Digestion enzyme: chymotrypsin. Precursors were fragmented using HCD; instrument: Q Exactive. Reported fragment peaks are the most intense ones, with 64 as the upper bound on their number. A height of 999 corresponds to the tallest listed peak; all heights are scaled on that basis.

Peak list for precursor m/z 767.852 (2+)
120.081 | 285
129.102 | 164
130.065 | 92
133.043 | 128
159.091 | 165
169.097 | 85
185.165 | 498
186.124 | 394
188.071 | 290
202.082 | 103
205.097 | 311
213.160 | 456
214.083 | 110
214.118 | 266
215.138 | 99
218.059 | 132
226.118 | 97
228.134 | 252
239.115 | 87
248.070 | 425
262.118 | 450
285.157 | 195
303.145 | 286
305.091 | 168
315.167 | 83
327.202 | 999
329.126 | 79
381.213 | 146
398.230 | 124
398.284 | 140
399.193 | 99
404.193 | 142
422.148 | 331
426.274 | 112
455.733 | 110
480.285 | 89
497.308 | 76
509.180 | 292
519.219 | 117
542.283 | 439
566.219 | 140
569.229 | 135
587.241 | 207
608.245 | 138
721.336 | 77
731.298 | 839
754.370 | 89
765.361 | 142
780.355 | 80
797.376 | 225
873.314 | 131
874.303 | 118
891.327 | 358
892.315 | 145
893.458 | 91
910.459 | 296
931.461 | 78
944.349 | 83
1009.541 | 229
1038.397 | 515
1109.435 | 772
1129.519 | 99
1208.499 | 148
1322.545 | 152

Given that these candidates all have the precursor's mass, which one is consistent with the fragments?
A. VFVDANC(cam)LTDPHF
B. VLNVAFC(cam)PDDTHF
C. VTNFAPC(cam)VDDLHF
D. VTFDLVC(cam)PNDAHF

B, sequence VLNVAFC(cam)PDDTHF.

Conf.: confident, 99%
Fragment assignments: 120.081 is imm(F) | 133.043 is imm(C(cam)) | 185.165 is a2 | 186.124 is int NV-CO | 213.160 is b2 | 214.118 is int NV | 228.134 is int LN | 239.115 is int TH | 285.157 is int NVA | 303.145 is y2 | 327.202 is b3 | 404.193 is y3 | 426.274 is b4 | 480.285 is b5-NH3 | 497.308 is b5 | 519.219 is y4 | 566.219 is int PDDTH | 731.298 is y6 | 873.314 is y7-H2O | 891.327 is y7 | 1038.397 is y8 | 1109.435 is y9 | 1208.499 is y10 | 1322.545 is y11